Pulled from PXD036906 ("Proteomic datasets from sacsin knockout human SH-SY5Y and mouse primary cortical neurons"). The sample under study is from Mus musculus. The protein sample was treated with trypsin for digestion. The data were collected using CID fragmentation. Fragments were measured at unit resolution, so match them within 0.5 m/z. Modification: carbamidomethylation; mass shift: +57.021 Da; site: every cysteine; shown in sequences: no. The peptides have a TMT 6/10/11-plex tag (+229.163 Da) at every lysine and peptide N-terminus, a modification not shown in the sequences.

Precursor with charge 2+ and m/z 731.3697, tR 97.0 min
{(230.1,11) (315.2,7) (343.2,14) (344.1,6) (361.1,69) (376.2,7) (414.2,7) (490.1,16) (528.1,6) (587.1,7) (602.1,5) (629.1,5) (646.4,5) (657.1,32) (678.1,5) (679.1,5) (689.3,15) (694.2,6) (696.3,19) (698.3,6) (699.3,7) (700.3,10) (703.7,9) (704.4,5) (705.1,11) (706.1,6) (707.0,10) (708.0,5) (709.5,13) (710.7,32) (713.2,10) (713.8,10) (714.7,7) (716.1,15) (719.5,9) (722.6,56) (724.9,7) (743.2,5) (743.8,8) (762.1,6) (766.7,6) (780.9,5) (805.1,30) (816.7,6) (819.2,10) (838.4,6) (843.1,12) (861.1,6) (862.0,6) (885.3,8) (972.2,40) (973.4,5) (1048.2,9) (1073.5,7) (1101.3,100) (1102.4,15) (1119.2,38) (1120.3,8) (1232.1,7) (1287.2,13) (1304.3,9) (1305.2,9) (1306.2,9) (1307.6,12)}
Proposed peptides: {"IANEWEEWR": "confident, 99%"}
Error: -0.2 ppm; Share of listed intensity explained: 49%; Cleavages seen: 8 of 8; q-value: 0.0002; Neutral mass: 1460.725 Da; Order not shown by the fragments: none
Ion assignments: y(2) 361.1, y(3) 490.1, y(5) 805.1, y(7) 1048.2, y(8) 1119.2, b(1) 343.2, b(2) 414.2, b(3) 528.1, b(4) 657.1, b(5) 843.1, b(6) 972.2, b(7) 1101.3, b(8) 1287.2, y(4)-NH3 602.1, a(1) 315.2, a(4) 629.1, b(7) iso1 1102.4, y(8) iso1 1120.3